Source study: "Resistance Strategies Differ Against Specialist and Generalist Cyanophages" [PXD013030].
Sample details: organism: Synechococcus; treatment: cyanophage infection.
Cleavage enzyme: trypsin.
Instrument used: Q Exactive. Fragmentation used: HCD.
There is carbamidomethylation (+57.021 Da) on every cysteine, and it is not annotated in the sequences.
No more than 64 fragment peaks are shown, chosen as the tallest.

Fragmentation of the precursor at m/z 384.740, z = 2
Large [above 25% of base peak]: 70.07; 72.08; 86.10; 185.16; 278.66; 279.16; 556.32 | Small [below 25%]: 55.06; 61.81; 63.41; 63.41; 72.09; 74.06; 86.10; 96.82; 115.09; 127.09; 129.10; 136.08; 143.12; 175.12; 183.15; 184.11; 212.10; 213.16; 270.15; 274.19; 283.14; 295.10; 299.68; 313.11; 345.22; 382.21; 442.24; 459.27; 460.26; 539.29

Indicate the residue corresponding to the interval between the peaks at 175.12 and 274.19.
The interval measures 99.07 and matches valine (V), residue mass 99.07.

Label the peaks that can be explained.
175.12 y1, 274.19 y2, 345.22 y3, 459.27 y4, 556.32 y5, 278.66 y5 2+, 213.16 b2, 442.24 y4-NH3, 539.29 y5-NH3, 270.15 y5-NH3 2+, 185.16 a2, 184.11 int. PN-CO, 212.10 int. PN, 283.14 int. PNA, 382.21 int. PNAV, 70.07 imm P, 72.08 imm V, 86.10 imm L/I

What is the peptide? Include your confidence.
VLPNAVR (confidence 99%)

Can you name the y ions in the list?
y1, y2, y3, y4 and y5.

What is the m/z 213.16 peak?
At m/z 213.16: b2, corresponding to the first 2 residues (VL), charge 1+.

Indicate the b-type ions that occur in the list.
b2.